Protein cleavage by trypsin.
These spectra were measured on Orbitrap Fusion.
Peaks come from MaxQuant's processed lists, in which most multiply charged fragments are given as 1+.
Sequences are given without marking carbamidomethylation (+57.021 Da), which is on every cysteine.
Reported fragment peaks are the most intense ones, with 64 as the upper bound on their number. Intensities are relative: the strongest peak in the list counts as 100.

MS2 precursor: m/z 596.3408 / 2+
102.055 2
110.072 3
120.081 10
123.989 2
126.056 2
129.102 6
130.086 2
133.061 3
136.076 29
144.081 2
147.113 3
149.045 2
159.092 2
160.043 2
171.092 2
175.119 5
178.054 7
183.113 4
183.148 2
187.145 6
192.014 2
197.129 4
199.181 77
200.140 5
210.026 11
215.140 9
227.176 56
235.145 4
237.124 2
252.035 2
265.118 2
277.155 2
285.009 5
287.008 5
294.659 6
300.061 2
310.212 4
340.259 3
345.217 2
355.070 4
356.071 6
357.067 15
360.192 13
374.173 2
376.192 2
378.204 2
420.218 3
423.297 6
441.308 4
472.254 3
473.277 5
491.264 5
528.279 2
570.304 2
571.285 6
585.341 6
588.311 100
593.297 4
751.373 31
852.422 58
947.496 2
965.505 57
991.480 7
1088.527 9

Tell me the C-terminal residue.
R, that is, arginine.

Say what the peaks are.
175.119 -> y1 +R; 420.218 -> y4 +STG; 588.311 -> y6 +PA; 294.659 -> y6++; 751.373 -> y7 +Y; 376.192 -> y7++; 852.422 -> y8 +T; 965.505 -> y9 +I; 227.176 -> b2 +LI; 340.259 -> b3 +I; 441.308 -> b4 +T; 237.124 -> y5-H2O++; 570.304 -> y6-H2O; 571.285 -> y6-NH3; 947.496 -> y9-H2O; 423.297 -> b4-H2O; 199.181 -> a2; 187.145 -> internal IT-CO; 197.129 -> internal IT-H2O; 215.140 -> internal IT; 265.118 -> internal TY; 360.192 -> internal ITY-H2O; 378.204 -> internal ITY; 136.076 -> imm(Y)

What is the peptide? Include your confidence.
LIITYPASTGR
Certainty: 99%